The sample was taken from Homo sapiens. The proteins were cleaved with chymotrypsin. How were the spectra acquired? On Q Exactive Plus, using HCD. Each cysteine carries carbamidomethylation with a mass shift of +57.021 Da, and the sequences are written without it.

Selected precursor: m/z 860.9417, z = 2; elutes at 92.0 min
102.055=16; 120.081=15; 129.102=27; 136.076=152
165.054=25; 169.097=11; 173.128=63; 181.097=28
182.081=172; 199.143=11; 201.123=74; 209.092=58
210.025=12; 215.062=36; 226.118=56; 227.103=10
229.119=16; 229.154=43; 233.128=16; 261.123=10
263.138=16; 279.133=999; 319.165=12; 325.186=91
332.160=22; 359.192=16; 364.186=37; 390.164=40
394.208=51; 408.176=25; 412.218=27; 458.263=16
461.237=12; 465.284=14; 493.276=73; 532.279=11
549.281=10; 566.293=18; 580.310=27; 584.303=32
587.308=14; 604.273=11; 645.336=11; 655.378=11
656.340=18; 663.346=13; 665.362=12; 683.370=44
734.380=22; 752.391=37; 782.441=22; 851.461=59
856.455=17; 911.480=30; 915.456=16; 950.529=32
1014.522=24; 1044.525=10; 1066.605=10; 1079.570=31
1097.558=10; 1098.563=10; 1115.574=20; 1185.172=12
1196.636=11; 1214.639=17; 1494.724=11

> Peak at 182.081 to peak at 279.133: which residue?
For a gap of 97.052, the match is proline (P), with residue mass 97.053.

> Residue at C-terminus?
Tyrosine, written Y.

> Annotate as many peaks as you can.
y1 (182.081); y2 (279.133); y3 (408.176); b2 (201.123); b3 (364.186); b4 (461.237); b5 (532.279); b8 (856.455); b10 (1044.525); b11 (1115.574); b12 (1214.639); y2-18 (261.123); y3-18 (390.164); b11-18 (1097.558); b12-18 (1196.636); a2 (173.128); int. PA (169.097); int. VV (199.143); int. EP-18 (209.092); int. PQ (226.118); int. EP (227.103); int. VE (229.119); int. PQV (325.186); int. YPA (332.160); int. VSTA (359.192); int. PAPQ (394.208); int. PQVS (412.218); int. PAPQV (493.276); int. PAPQVS (580.310); int. PQVSTA (584.303); imm. E (102.055); imm. Y (136.076); b11-18 isotope (1098.563)

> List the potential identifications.
* SIYPAPQVSTAVVEPY [0.99]